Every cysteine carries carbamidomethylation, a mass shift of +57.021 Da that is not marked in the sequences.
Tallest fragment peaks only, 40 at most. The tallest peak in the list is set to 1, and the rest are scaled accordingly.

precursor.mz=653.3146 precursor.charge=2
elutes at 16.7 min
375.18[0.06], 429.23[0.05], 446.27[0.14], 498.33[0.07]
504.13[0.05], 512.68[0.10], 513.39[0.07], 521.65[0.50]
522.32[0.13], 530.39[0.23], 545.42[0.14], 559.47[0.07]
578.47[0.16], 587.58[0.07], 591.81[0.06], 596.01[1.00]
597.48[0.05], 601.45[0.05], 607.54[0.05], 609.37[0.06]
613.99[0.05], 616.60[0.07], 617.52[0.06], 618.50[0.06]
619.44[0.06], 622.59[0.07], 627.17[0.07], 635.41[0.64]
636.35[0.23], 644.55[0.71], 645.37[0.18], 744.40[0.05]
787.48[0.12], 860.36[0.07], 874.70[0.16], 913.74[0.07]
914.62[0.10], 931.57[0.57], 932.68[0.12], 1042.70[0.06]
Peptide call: DMQGSNQVGNKK (99%)
Modifications: none | Molecular formula: C51H88N18O20S | Precursor error: +0.3 ppm | Cleavages seen: 7 of 11 | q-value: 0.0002 | Protein's organism: Staphylococcus aureus | Precursor neutral mass: 1304.615 Da
Fragment annotation:
mz,ion
375.18,b3
446.27,y4
530.39,y10(2+)
545.42,y5
596.01,y11(2+)
644.55,precursor-H2O(2+)
744.40,b7-NH3
787.48,y7
860.36,b8
874.70,y8
914.62,y9-NH3
931.57,y9
932.68,y9 iso1

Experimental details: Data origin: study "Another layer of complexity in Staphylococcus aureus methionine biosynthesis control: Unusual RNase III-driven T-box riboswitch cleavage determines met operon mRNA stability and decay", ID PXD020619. Sampled organism(s): Staphylococcus aureus subsp. aureus str. Newman. Protease used: trypsin. These are CID spectra. Fragments were measured at unit resolution, so match them within 0.5 m/z.